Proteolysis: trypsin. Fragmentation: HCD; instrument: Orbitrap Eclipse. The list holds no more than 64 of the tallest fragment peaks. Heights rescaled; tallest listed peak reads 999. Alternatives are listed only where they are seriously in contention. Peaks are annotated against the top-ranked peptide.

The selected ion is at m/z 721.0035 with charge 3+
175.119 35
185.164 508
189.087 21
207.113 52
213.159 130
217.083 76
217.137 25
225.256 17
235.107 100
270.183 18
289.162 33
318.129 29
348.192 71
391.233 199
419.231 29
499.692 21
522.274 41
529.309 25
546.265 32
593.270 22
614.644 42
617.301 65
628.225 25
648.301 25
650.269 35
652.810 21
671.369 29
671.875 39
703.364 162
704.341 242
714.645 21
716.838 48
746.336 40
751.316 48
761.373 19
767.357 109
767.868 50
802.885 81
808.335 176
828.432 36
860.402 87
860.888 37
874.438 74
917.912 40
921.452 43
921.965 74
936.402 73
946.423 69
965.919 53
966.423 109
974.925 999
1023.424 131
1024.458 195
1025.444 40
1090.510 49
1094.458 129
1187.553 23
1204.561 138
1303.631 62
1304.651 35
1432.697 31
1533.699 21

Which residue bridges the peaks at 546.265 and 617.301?
The observed gap, 71.036, agrees with the residue mass of alanine (A), 71.037.

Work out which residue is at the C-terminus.
Arginine, i.e. R.

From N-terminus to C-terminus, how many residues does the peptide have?
A total of 20 residues.

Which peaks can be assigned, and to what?
175.119 (y1), 289.162 (y2), 546.265 (y4), 617.301 (y5), 746.336 (y6), 874.438 (y7), 1090.510 (y9), 1204.561 (y10), 1303.631 (y11), 716.838 (y12++), 1533.699 (y13), 767.357 (y13++), 802.885 (y14++), 860.402 (y15++), 917.912 (y16++), 946.423 (y17++), 974.925 (y18++), 1024.458 (y19++), 213.159 (b2), 270.183 (b3), 965.919 (y18-H2O++), 966.423 (y18-NH3++), 185.164 (a2), 189.087 (internal-SE-CO), 217.083 (internal-SE)

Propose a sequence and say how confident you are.
IVGGDDATEVNSEKEAQENR
ID confidence: very strong
Looks chimeric with: SFIASQGTGNSC(cam)GR/2 at m/z 721.32, with 235.107 (b2), 348.192 (b3), 419.231 (b4), 650.269 (y6), 751.316 (y7), 808.335 (y8), 936.402 (y9), 1023.424 (y10), 1094.458 (y11)